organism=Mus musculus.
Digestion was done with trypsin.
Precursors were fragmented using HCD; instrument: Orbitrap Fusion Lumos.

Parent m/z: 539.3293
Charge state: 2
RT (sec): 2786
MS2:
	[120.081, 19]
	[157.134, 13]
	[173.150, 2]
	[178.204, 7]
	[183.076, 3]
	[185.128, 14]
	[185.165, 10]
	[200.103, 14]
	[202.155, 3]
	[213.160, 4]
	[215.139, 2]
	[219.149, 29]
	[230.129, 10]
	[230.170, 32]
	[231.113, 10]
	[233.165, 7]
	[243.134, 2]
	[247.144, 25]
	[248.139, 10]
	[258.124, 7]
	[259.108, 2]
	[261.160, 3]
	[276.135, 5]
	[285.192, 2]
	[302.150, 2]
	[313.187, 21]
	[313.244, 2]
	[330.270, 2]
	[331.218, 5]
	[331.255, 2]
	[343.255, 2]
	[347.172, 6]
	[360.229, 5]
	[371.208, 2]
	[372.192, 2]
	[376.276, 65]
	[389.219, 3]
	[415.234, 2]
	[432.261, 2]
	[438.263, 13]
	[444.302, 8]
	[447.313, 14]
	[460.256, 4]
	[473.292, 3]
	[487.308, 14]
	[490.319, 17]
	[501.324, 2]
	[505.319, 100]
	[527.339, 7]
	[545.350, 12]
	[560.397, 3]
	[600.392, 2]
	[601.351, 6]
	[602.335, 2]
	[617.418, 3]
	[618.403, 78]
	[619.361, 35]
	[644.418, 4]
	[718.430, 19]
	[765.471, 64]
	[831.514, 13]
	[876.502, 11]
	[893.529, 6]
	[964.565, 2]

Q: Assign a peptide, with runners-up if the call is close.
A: {"LAQFIEK[TMT6plex]": "high, 99%"}

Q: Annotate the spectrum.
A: 120.081 imm. F, 157.134 a2, 185.128 b2, 200.103 internal AQ, 215.139 internal IE-CO, 230.170 cleaved tag, 233.165 internal FI-CO, 243.134 internal IE, 248.139 internal QF-CO, 261.160 internal FI, 276.135 internal QF, 285.192 a3, 313.187 b3, 347.172 internal AQF, 376.276 y1, 389.219 internal QFI, 432.261 a4, 438.263 y5-H2O++, 460.256 b4, 487.308 y2-H2O, 505.319 y2, 600.392 y3-H2O, 618.403 y3, 765.471 y4, 876.502 y5-NH3, 893.529 y5, 964.565 y6

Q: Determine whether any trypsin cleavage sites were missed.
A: There are none.

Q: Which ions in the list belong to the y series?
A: y1, y2, y3, y4, y5 and y6.

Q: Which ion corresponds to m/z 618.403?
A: m/z 618.403 is y3: the last 3 residues (IEK), charge 1+.